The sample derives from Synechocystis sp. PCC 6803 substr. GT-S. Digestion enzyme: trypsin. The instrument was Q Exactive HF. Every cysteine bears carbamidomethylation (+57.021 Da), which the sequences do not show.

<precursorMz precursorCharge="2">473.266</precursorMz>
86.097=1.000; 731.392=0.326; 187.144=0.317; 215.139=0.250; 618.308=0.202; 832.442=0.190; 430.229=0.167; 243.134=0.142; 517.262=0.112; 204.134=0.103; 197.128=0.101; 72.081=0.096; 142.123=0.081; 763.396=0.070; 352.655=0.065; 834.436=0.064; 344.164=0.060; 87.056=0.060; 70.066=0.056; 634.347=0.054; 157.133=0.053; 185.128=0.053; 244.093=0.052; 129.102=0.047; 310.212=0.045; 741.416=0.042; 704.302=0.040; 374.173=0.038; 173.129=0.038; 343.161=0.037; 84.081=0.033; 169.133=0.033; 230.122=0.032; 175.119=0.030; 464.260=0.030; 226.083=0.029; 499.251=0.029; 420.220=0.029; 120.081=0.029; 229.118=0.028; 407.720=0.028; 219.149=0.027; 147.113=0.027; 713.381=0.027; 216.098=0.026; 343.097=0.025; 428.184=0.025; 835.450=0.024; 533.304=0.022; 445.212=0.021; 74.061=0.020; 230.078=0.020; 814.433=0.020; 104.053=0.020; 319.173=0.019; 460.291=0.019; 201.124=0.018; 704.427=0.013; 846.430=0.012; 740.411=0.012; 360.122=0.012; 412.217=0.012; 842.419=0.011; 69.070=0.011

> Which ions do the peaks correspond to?
147.113 [y1 +K], 204.134 [y2 +G], 430.229 [y4 +PE], 517.262 [y5 +S], 618.308 [y6 +T], 731.392 [y7 +L], 832.442 [y8 +T], 215.139 [b2 +IT], 129.102 [y1-H2O], 412.217 [y4-H2O], 499.251 [y5-H2O], 713.381 [y7-H2O], 814.433 [y8-H2O], 407.720 [y8-H2O^2+], 197.128 [b2-H2O], 310.212 [b3-H2O], 187.144 [a2], 464.260 [prec-H2O^2+], 70.066 [imm(P)], 74.061 [imm(T)], 84.081 [imm(K-NH3)], 86.097 [imm(L/I)]

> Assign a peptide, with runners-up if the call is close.
* ITLTSPEGK: very strong
Another precursor seems to contribute: IAETLTGSR, 2+, precursor 474.26. Ions: 175.119 [y1], 185.128 [b2], 319.173 [y3], 420.220 [y4], 533.304 [y5], 634.347 [y6], 763.396 [y7], 834.436 [y8]